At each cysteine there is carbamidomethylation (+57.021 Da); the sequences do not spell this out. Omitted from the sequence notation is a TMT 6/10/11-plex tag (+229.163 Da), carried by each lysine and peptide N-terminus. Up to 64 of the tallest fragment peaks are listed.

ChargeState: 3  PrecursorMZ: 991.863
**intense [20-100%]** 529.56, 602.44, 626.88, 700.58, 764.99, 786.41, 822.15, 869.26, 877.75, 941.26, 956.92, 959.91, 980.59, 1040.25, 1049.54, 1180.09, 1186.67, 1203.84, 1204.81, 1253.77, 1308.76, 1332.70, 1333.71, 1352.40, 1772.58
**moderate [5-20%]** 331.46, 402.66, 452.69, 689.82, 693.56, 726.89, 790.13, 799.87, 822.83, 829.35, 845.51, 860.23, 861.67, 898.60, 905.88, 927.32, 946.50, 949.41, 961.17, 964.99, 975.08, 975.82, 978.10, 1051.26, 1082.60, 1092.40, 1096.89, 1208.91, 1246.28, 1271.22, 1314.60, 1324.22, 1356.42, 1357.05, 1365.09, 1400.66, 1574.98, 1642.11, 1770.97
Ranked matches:
* TVVWNGPVGIFEIEPFNQ(+0.98)GTQAIAR: 45%
* TVVWNGPVGIFEIEPFNQGTQ(+0.98)AIAR: 30%
* TVVWNGPVGIFEIEPFN(+0.98)QGTQAIAR: 10%
* other: 15%
The doubt is over which residue is modified.
Protein: Phosphoglycerate kinase (PGK, A0SNX2) | Organism: Paratrimastix pyriformis | Observed mass: 2972.567 Da
Peak assignments (top candidate): b1 (331.46), b3 (529.56), y11++ (602.44), b11++ (700.58), b12++ (764.99), y8 (845.51), y15++ (861.67), y17++ (946.50), y9 (959.91), b8 (1082.60), y11-NH3 (1186.67), y11 (1203.84), y11 iso1 (1204.81), b20++ (1208.91), y12 (1332.70), y12 iso1 (1333.71), b23++ (1365.09), b24++ (1400.66), y14 (1574.98), b13 (1642.11), b14 (1770.97)

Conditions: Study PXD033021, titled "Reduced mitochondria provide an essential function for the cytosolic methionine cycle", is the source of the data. Derived from Paratrimastix pyriformis. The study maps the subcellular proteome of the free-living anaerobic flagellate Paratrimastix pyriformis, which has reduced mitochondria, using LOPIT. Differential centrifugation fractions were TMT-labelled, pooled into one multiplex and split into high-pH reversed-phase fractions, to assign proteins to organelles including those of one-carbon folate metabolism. The sample: material: cells; tmt channels: differential centrifugation subcellular fractions (LOPIT). Protease: trypsin. Mass spectrometer: Orbitrap Fusion. Fragmentation method: CID. MS2 resolution: low (0.5 m/z tolerance).